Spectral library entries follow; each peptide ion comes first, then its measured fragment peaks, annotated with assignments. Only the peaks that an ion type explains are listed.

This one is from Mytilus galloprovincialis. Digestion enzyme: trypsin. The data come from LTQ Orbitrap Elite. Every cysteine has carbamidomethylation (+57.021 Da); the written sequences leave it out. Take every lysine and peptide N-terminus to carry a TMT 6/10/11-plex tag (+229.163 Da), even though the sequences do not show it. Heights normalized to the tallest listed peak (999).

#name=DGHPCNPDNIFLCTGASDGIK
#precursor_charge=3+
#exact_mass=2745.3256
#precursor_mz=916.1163
120.081 | 56 immonium F
133.043 | 47 immonium C(cam)
159.076 | 24 int(TG)
213.087 | 49 int(PD)
230.095 | 43 int(PC-CO)
230.170 | 255 intact tag
233.165 | 54 int(IF-CO)
258.091 | 62 int(PC)
261.160 | 25 int(IF)
270.142 | 24 b3(2+)
275.081 | 33 int(CN)
327.130 | 170 int(NPD)
345.197 | 60 b1
372.134 | 146 int(PCN)
376.276 | 284 y1
402.218 | 160 b2
440.215 | 40 int(PDNI)
441.171 | 31 int(NPDN)
489.361 | 53 y2
511.283 | 360 a3
539.277 | 999 b3
546.381 | 378 y3
584.213 | 88 int(PCNPD)
636.328 | 27 b4
661.408 | 86 y4
698.255 | 70 int(PCNPDN)
748.441 | 178 y5
768.363 | 157 a5
796.362 | 148 b5
819.475 | 81 y6
876.499 | 176 y7
882.409 | 163 a6
910.405 | 553 b6
977.548 | 143 y8
1007.454 | 58 b7
1122.478 | 271 b8
1137.580 | 121 y9
1208.525 | 107 a9
1219.500 | 95 b9-NH3
1236.527 | 416 b9
1250.659 | 45 y10
1349.613 | 74 b10
1397.722 | 50 y11
P(correct): 0.99

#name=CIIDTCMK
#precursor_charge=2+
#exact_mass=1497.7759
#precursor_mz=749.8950
230.170 | 999 intact tag
362.206 | 329 a1
376.276 | 181 y1
390.201 | 596 b1
475.289 | 238 a2
503.284 | 222 b2
507.318 | 109 y2
588.373 | 40 a3
616.370 | 89 b3
667.345 | 89 y3
731.396 | 303 b4
768.395 | 172 y4
804.445 | 28 a5
832.443 | 56 b5
883.421 | 126 y5
964.479 | 58 a6
992.466 | 44 b6
996.499 | 41 y6
1109.586 | 42 y7
P(correct): 0.99

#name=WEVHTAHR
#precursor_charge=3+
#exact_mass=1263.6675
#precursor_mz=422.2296
102.055 | 35 immonium E
110.071 | 999 immonium H
159.092 | 49 immonium W
175.119 | 358 y1
230.170 | 703 intact tag
295.151 | 124 y2-NH3
310.151 | 61 int(HTA)
312.178 | 50 y2
366.189 | 45 y3-NH3
383.215 | 172 y3
388.256 | 145 a1
416.252 | 212 b1
467.235 | 51 y4-NH3
484.262 | 325 y4
517.296 | 229 a2
545.292 | 822 b2
616.365 | 102 a3
621.321 | 81 y5
644.360 | 166 b3
849.432 | 34 y7
P(correct): 0.99

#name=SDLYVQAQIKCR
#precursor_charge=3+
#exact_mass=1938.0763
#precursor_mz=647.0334
101.071 | 127 immonium Q
136.076 | 538 immonium Y
158.093 | 58 y1-NH3
175.119 | 220 y1
230.170 | 999 intact tag
317.202 | 107 b1
335.149 | 59 y2
432.229 | 772 b2
517.318 | 67 a3
545.313 | 758 b3
675.379 | 155 y3-NH3
680.384 | 167 a4
692.402 | 79 y3
708.377 | 951 b4
805.492 | 52 y4
807.443 | 385 b5
916.519 | 75 y5-NH3
933.539 | 52 y5
935.496 | 142 b6
987.554 | 78 y6-NH3
1004.590 | 144 y6
1115.608 | 113 y7-NH3
1132.645 | 141 y7
1134.586 | 59 b8
1231.704 | 150 y8
1394.776 | 127 y9
P(correct): 0.99